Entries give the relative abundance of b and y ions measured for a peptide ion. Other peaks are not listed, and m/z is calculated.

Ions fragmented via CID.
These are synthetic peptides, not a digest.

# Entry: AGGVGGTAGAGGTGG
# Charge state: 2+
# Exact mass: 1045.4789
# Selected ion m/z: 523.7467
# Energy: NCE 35
(186.087,4) [b3] / (234.108,8) [y3] / (285.156,27) [b4] / (291.130,12) [y4] / (342.177,15) [b5] / (348.151,58) [y5] / (399.199,19) [b6] / (419.188,23) [y6] / (476.210,100) [y7] / (500.246,38) [b7] /
(547.247,46) [y8] / (571.283,46) [b8] / (628.305,19) [b9] / (648.295,19) [y9] / (699.342,77) [b10] / (705.316,31) [y10] / (756.363,27) [b11] / (762.338,58) [y11] / (813.385,12) [b12] / (861.406,4) [y12] /
(914.433,54) [b13]

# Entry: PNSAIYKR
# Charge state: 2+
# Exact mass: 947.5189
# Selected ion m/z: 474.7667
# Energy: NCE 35
(175.119,13) [y1] / (212.103,18) [b2] / (290.184,1) [y4^2] / (299.135,8) [b3] / (303.214,6) [y2] / (369.219,8) [y6^2] / (370.172,9) [b4] / (387.711,2) [b7^2] / (426.240,19) [y7^2] / (466.277,100) [y3] /
(483.256,2) [b5] / (579.361,17) [y4] / (646.320,2) [b6] / (650.398,15) [y5] / (737.430,38) [y6] / (774.414,8) [b7] / (851.473,9) [y7]

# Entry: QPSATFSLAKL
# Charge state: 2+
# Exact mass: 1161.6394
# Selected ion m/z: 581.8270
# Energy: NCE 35
(260.197,100) [y2] / (331.234,50) [y3] / (444.318,33) [y4] / (469.271,33) [y9^2] / (516.280,67) [b10^2] / (531.350,67) [y5] / (678.419,67) [y6] / (779.466,67) [y7]

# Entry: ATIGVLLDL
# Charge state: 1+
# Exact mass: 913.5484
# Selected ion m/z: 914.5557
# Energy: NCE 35
(360.213,7) [y3] / (442.266,8) [b5] / (473.297,9) [y4] / (555.350,16) [b6] / (629.387,5) [y6] / (668.434,30) [b7] / (742.471,9) [y7] / (783.461,100) [b8]

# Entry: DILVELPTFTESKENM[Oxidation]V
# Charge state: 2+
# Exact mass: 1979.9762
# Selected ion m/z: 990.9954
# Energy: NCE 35
(342.202,8) [b3] / (379.165,1) [y3] / (441.271,5) [b4] / (570.313,15) [b5] / (636.302,4) [y5] / (649.800,3) [y11^2] / (683.397,28) [b6] / (706.342,4) [y12^2] / (723.334,8) [y6] / (780.450,1) [b7] /
(820.398,10) [y14^2] / (852.377,7) [y7] / (858.938,1) [b15^2] / (876.940,10) [y15^2] / (881.498,2) [b8] / (932.456,36) [b16^2] / (933.482,4) [y16^2] / (953.424,17) [y8] / (1028.566,7) [b9] / (1100.493,6) [y9] /
(1129.614,4) [b10] / (1201.541,3) [y10] / (1258.656,3) [b11] / (1298.593,100) [y11] / (1345.689,3) [b12] / (1411.677,16) [y12] / (1473.784,2) [b13] / (1540.720,14) [y13] / (1602.826,4) [b14] / (1639.788,1) [y14] /
(1716.869,4) [b15]

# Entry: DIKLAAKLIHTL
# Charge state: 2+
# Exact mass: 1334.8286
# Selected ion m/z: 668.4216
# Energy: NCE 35
(229.118,2) [b2] / (233.150,5) [y2] / (357.213,7) [b3] / (370.208,27) [y3] / (370.737,5) [b7^2] / (398.258,2) [y7^2] / (433.777,2) [y8^2] / (470.297,37) [b4] / (483.293,10) [y4] / (483.821,3) [b9^2] /
(490.319,4) [y9^2] / (541.334,22) [b5] / (552.350,68) [b10^2] / (554.366,53) [y10^2] / (596.377,23) [y5] / (602.874,75) [b11^2] / (610.908,100) [y11^2] / (612.372,51) [b6] / (724.472,20) [y6] / (740.466,18) [b7] /
(795.509,39) [y7] / (853.551,21) [b8] / (866.546,60) [y8] / (966.635,62) [b9] / (979.630,49) [y9] / (1103.693,12) [b10] / (1107.725,4) [y10]

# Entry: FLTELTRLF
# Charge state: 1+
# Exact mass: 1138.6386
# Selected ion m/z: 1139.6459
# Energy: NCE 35
(362.207,2) [b3] / (435.271,3) [y3] / (491.250,6) [b4] / (536.319,3) [y4] / (604.334,7) [b5] / (649.403,35) [y5] / (705.382,5) [b6] / (778.446,5) [y6] / (861.483,100) [b7] / (879.493,7) [y7] /
(974.567,65) [b8] / (992.578,54) [y8]

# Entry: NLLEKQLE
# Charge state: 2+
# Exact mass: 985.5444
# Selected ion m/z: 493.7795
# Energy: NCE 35
(148.060,8) [y1] / (228.134,34) [b2] / (261.145,8) [y2] / (323.674,1) [y5^2] / (341.218,33) [b3] / (363.711,1) [b6^2] / (380.216,6) [y6^2] / (389.203,6) [y3] / (420.253,7) [b7^2] / (436.758,5) [y7^2] /
(470.261,12) [b4] / (517.298,17) [y4] / (598.356,2) [b5] / (646.341,56) [y5] / (726.414,13) [b6] / (759.425,100) [y6] / (839.499,34) [b7]

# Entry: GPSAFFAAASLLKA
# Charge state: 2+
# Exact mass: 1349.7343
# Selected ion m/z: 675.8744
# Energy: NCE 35
(218.150,18) [y2] / (242.114,8) [b3] / (313.151,7) [b4] / (331.234,8) [y3] / (444.318,11) [y4] / (460.219,17) [b5] / (519.803,2) [y10^2] / (531.350,39) [y5] / (555.321,3) [y11^2] / (598.837,3) [y12^2] /
(602.387,34) [y6] / (607.287,21) [b6] / (631.351,59) [b13^2] / (647.364,15) [y13^2] / (744.461,43) [y8] / (749.362,26) [b8] / (820.399,32) [b9] / (891.530,76) [y9] / (907.431,13) [b10] / (1020.515,17) [b11] /
(1038.598,44) [y10] / (1109.635,11) [y11] / (1133.599,100) [b12] / (1196.667,7) [y12]

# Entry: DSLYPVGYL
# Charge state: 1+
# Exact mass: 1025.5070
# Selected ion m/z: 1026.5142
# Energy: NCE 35
(451.255,1) [y4] / (479.214,3) [b4] / (548.308,100) [y5] / (576.266,1) [b5] / (675.335,11) [b6] / (711.371,20) [y6] / (732.356,12) [b7] / (824.455,3) [y7] / (895.420,67) [b8] / (911.487,2) [y8]

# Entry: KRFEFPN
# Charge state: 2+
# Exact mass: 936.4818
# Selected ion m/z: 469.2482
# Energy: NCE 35
(230.114,79) [y2] / (285.203,5) [b2] / (354.695,8) [b5^2] / (377.182,24) [y3] / (403.221,87) [b6^2] / (561.314,29) [b4] / (708.383,100) [b5] / (809.394,5) [y6]

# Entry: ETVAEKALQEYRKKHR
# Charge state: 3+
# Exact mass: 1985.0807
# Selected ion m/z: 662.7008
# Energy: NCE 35
(231.098,4) [b2] / (312.178,12) [y2] / (330.166,2) [b3] / (401.203,1) [b4] / (440.273,2) [y3] / (444.270,62) [y6^2] / (508.791,5) [y7^2] / (530.246,2) [b5] / (568.368,4) [y4] / (572.820,10) [y8^2] /
(629.362,27) [y9^2] / (664.881,7) [y10^2] / (709.867,1) [b12^2] / (728.928,42) [y11^2] / (729.378,49) [b7] / (773.915,1) [b13^2] / (793.450,62) [y12^2] / (828.968,100) [y13^2] / (837.962,6) [b14^2] / (878.502,44) [y14^2] /
(906.492,9) [b15^2] / (1099.563,5) [b10]